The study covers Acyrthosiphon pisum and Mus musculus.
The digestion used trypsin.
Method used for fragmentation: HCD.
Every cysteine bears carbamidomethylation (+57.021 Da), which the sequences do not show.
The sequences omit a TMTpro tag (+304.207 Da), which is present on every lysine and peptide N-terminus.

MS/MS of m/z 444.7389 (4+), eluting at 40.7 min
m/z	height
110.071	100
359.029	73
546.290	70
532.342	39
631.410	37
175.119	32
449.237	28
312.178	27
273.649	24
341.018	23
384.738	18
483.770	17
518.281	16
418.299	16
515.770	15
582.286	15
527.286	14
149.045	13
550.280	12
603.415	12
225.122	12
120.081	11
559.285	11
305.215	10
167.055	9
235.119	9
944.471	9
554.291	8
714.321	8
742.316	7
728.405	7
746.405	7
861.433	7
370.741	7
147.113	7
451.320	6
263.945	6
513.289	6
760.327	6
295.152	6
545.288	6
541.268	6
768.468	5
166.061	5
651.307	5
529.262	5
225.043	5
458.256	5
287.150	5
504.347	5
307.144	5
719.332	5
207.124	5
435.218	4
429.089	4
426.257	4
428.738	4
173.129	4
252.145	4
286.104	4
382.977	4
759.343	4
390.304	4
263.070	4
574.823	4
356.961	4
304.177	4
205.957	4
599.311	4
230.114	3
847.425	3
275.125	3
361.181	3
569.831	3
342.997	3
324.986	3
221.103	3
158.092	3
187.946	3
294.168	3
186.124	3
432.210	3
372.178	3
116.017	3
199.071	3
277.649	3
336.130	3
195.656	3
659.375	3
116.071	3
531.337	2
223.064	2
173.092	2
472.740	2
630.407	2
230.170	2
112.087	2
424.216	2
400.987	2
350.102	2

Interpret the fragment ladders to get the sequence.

Charge 4+ and m/z 444.7389 put the neutral mass of the precursor at 1774.926 Da.

From the C-terminus, the y series, with water plus one proton (19.018) as its origin:
y1 175.119: +156.101 = R
y2 312.178: +137.059 = H
y3 449.237: +137.059 = H
y4 546.290: +97.053 = P
y5 659.375: +113.085 = L/I
y6 746.405: +87.030 = S
y7 861.433: +115.028 = D
End of the y ladder to MH+: 914.50 = a gap, not read here

Starting from a proton (1.007), the b series reads from the N-terminus:
b1 418.299: +417.292 = L/I with the terminal +304.21
b2 532.342: +114.043 = N
b3 631.410: +99.068 = V
b4 768.468: +137.058 = H

Given the precursor mass, the b ion at 768.468 and the y ion at 861.433 break bonds that are 147.04 apart: M(+15.99)

The peptide LNVHM[+15.9949]DSIPHHR is the match, with a theoretical mass of 1774.922 Da. These steps cannot tell L from I.

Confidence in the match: secure, 99%
Ion assignments: imm. H = 110.071, imm. R-NH3 = 112.087, y_1-NH3 = 158.092, y_1 = 175.119, PH-CO internal = 207.124, y_3++ = 225.122, PH internal = 235.119, M[+15.9949]D internal = 263.070, y_4++ = 273.649, HH internal = 275.125, y_2-H2O = 294.168, y_2-NH3 = 295.152, intact tag = 305.215, y_2 = 312.178, M[+15.9949]DS internal = 350.102, PHH internal = 372.178, b_4++ = 384.738, a_1 = 390.304, b_1 = 418.299, precursor-CH4SO++++ = 428.738, y_3-NH3 = 432.210, y_3 = 449.237, b_5++ = 458.256, a_2 = 504.347, b_6++ = 515.770, y_4-NH3 = 529.262, b_2 = 532.342, y_4 = 546.290, b_7-H2O++ = 550.280, b_7++ = 559.285, a_3 = 603.415, b_3 = 631.410, y_5 = 659.375, y_6 = 746.405, b_4 = 768.468, y_7 = 861.433, y_8-CH4SO = 944.471